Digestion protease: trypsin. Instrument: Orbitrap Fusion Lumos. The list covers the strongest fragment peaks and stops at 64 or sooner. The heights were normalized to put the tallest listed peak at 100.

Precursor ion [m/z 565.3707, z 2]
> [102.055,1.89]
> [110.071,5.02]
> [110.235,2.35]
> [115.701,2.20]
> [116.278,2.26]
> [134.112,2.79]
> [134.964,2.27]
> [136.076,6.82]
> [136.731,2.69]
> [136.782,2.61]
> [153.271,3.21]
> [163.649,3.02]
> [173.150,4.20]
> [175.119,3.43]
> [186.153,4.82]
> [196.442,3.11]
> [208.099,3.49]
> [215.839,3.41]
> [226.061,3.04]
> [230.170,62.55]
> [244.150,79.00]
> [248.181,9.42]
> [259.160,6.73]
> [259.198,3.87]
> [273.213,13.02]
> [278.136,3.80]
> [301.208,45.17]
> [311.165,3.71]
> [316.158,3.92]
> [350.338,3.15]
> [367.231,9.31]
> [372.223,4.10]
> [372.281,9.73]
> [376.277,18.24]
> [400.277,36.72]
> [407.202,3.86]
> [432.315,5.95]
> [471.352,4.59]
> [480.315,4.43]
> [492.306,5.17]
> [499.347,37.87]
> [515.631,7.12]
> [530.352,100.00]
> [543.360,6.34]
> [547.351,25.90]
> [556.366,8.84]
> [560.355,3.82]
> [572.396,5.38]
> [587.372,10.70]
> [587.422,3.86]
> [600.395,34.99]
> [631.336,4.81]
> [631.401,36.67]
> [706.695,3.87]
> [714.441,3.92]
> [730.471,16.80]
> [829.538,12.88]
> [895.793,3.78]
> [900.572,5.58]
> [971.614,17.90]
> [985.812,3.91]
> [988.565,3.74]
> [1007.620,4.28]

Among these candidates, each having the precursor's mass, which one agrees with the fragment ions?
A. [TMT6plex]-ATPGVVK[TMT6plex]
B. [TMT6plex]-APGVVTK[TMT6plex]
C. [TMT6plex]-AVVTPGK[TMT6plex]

Chosen: C ([TMT6plex]-AVVTPGK[TMT6plex]).

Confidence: 95%
Ions assigned: {"intact tag": 230.17, "a1": 273.21, "b1": 301.21, "a2": 372.28, "y1": 376.28, "b2": 400.28, "a3": 471.35, "b3": 499.35, "y3": 530.35, "precursor-H2O 2+": 556.37, "a4": 572.40, "b4": 600.40, "y4": 631.40, "y5": 730.47, "y6": 829.54}